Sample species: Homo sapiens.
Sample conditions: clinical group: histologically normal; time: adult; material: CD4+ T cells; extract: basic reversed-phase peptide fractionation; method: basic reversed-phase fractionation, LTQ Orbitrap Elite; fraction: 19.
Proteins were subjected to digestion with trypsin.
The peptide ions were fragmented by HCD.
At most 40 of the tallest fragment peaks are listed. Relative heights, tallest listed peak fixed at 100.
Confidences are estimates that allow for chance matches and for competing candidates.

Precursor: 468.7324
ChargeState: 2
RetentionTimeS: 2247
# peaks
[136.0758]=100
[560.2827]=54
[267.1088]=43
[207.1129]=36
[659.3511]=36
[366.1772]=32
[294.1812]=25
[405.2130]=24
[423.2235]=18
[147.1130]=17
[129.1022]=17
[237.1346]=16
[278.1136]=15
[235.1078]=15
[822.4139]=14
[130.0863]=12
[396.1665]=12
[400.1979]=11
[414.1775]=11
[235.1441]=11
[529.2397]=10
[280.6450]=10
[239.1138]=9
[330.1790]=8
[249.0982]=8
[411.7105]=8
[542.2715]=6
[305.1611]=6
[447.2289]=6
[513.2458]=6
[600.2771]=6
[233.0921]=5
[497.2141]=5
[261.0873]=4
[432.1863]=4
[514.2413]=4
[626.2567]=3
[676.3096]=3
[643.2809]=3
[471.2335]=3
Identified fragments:
ion	m/z
y1 +K	147.1130
y2 +F	294.1812
y3 +E	423.2235
y4 +H	560.2827
y4++	280.6450
y5 +V	659.3511
y5++	330.1790
y6 +Y	822.4139
y6++	411.7105
b2 +(carb)-AY	278.1136
b4 +VH	514.2413
b5 +E	643.2809
y1-H2O	129.1022
y1-NH3	130.0863
y3-H2O	405.2130
y4-H2O	542.2715
int. VH	237.1346
int. HE-CO	239.1138
int. HE-H2O	249.0982
int. HE	267.1088
int. VHE	366.1772
int. HEF-H2O	396.1665
int. YVH	400.1979
int. HEF	414.1775
int. VHEF	513.2458
int. YVHE	529.2397
imm Y	136.0758
Peptide: (carb)-AYVHEFK, near certain
Elemental formula: C44H61N11O12
Monoisotopic mass: 935.4501 Da
Error: +0.1 ppm
Bonds covered: 6 of 6
Protein: Aminopeptidase B (RNPEP, Q9H4A4)
Organism: Homo sapiens
Precursor neutral mass: 935.450 Da